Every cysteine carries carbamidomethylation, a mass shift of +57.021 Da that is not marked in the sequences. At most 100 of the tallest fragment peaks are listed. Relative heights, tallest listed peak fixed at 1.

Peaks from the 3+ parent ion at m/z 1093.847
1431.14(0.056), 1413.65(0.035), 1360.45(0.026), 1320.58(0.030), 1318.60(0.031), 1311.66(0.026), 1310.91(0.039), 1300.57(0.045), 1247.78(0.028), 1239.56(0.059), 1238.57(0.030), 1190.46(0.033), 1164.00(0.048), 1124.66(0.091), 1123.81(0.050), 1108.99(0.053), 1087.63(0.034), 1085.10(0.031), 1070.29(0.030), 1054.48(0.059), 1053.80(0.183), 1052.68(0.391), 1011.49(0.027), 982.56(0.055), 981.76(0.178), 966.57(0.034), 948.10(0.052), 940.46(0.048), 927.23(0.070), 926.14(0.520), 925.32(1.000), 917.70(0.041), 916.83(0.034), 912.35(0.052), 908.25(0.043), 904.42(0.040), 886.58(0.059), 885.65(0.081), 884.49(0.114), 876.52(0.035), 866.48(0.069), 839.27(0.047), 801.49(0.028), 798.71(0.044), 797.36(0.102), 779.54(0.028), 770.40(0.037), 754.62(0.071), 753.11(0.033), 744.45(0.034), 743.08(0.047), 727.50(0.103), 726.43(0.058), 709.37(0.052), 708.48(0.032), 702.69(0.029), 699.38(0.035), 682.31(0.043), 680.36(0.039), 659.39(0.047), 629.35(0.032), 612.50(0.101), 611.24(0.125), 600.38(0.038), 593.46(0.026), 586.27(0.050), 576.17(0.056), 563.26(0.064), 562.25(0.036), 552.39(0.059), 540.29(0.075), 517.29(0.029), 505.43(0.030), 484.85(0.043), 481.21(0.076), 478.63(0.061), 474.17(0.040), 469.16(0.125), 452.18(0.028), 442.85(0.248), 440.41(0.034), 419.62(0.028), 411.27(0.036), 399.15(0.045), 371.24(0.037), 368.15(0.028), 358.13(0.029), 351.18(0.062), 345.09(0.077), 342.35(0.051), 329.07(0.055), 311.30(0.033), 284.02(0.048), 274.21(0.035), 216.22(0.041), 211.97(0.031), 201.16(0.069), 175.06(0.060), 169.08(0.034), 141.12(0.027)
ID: SQEAVSDAGSEDAAIPGEGQAADAPAPEAIEAVR 90%
Chemical formula: C135H215N39O56; Monoisotopic mass: 3278.5175 Da; Matched intensity: 33%; Bond coverage: 8 of 33; Taxon: Methylorubrum extorquens
Marked peaks:
925.32 y19(2+)
1052.68 y22(2+) or y10
442.85 y8(2+)
981.76 y20(2+)
884.49 y8
885.65 y8+i
866.48 y8-H2O
175.06 y1
399.15 b4-NH3
474.17 y4
274.21 y2
876.52 y18(2+)
1318.60 b14
1238.57 y12

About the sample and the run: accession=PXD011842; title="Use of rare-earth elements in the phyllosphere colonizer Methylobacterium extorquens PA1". Taxonomy: Methylorubrum extorquens PA1. The sample: strain: PA1; material: bacterial cells. Digestion was done with trypsin. Spectra from Orbitrap Fusion, fragmentation method HCD. Fragment m/z values are accurate only to about 0.5.